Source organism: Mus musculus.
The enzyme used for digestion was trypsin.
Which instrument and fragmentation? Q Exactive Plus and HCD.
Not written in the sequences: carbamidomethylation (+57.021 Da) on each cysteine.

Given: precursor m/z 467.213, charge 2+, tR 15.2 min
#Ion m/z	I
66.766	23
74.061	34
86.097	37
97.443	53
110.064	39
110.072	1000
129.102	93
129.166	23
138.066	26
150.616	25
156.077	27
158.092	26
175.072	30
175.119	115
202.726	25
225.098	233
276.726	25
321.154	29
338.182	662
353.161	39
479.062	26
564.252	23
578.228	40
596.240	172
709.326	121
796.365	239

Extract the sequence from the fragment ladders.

Precursor m/z = 467.213, charge = 2+, neutral mass = 932.411 Da.

In the y series, reading runs from the C-terminus and begins at water plus a proton (19.018):
y1 175.119: +156.101 = R
y2 338.182: +163.063 = Y
y(n) 709.326: +371.144 = a gap that this step does not resolve
y(n) 796.365: +87.039 = S
From the end of the y ladder to the whole peptide (MH+): 137.05 = H

b series, read from the N-terminus, beginning at a proton (1.007):
b2 225.098: +224.091 = a gap, perhaps H + S
b3 353.161: +128.063 = Q
b5 596.240: +243.079 = a gap, perhaps D + Q, or E + N
From the last b ion to the whole peptide (MH+, less water): 319.17 = a gap, perhaps R + Y

Result: HSQ<243.079>YR, incomplete where a mass is shown.

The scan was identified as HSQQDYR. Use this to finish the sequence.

QD accounts for the 243.079 gap (calc. 243.086).
Total: 932.410 Da calculated, 932.411 Da from the precursor.

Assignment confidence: 0.99
Marked peaks: 110.07 -> imm H; 338.18 -> y2; 796.37 -> y6; 225.10 -> b2; 596.24 -> b5; 709.33 -> y5; 175.12 -> y1; 578.23 -> b5-18; 353.16 -> b3; 321.15 -> y2-17; 158.09 -> y1-17